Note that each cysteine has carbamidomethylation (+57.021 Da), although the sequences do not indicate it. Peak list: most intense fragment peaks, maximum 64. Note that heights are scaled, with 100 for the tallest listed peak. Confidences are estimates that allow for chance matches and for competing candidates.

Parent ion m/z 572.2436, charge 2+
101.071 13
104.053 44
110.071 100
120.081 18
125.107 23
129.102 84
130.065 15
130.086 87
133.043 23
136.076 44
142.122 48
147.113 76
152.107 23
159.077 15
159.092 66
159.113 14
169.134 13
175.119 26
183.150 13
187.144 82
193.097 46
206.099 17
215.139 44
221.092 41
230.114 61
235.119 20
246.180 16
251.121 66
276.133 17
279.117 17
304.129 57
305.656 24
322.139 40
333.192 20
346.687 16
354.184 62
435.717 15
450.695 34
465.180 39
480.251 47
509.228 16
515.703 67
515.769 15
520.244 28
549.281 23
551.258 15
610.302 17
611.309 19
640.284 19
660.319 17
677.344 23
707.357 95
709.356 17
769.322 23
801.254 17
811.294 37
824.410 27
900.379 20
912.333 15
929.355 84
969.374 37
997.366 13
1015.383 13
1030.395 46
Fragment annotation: [(147.113, "y1 +K"), (333.192, "y2 +W"), (769.322, "y6"), (929.355, "y7 +C"), (465.180, "y7^2"), (1030.395, "y8 +T"), (515.703, "y8^2"), (215.139, "b2 +LT"), (811.294, "b7"), (997.366, "b8 +W"), (129.102, "y1-18"), (130.086, "y1-17"), (912.333, "y7-17"), (187.144, "a2"), (133.043, "immonium C(cam)"), (159.092, "immonium W")]
Putative peptide: LTCENGNWK with a sodium ion in place of a proton (+21.982 Da); the site is not settled [strong]
Protein's organism: Salmo salar

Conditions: The biological material was derived from Salmo salar. Conditions of this sample: material: blood serum. Proteolytic enzyme: trypsin. Note that the data were acquired on Q Exactive with HCD fragmentation.